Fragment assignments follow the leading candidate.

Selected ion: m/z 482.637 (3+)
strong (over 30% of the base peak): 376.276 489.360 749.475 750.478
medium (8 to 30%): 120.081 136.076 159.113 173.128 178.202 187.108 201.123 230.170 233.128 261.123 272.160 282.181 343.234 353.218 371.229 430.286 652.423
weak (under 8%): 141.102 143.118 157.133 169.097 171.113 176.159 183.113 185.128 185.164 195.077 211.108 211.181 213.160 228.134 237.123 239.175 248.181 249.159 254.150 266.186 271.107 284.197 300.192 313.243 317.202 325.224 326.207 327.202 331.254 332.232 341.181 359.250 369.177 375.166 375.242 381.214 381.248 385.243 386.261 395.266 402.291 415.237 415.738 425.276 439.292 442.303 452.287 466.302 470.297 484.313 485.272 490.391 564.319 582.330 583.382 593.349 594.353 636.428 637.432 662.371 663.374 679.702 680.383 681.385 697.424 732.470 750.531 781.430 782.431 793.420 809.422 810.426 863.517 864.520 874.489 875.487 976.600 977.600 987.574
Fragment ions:
136.076 immonium Y
143.118 int AV-CO
157.133 int LA-CO
159.113 a(2)
169.097 b(2)-H2O
171.113 int AV
173.128 int SL-CO
183.113 int SL-H2O
185.128 int LA
185.164 int VL-CO
187.108 b(2)
201.123 int SL
213.160 int VL
228.134 int LN
230.170 tag ion
233.128 int PY-CO
254.150 int SLA-H2O
261.123 int PY
272.160 int SLA
282.181 b(3)-H2O
284.197 int LAV
300.192 b(3)
327.202 int VLN
343.234 a(4)
353.218 b(4)-H2O
359.250 y(1)-NH3
371.229 b(4)
375.166 int NPY
375.242 y(4)^2
376.276 y(1)
442.303 a(5)
452.287 b(5)-H2O
470.297 b(5)
489.360 y(2)
583.382 b(6)
652.423 y(3)
697.424 b(7)
749.475 y(4)
863.517 y(5)
976.600 y(6)
Candidate: VSLAVLNPYIK[+229.1629] (near certain)
Mods: a TMT 6/10/11-plex tag on K11
Elemental formula: C66[13C]4H117N14[15N]O17
Calculated mass: 1444.8856 Da
Bonds covered: 9 of 10
From protein: ATP synthase peripheral stalk subunit OSCP, mitochondrial (Atp5po, Q9DB20)
Organism: Mus musculus
Neutral mass: 1444.889 Da
Residues the ladder does not order: V1-S2

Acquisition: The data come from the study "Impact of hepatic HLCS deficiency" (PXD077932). Source organism: Mus musculus. Recorded for this sample: run type: fraction series; material: liver; genotype: Hlcs floxed; time: 24 h fasted; tmt mix: eGFP-injected control and iCre-injected Hlcs liver knockout; fraction: 10. Digest: trypsin. Spectra from Orbitrap Fusion Lumos, fragmentation method HCD.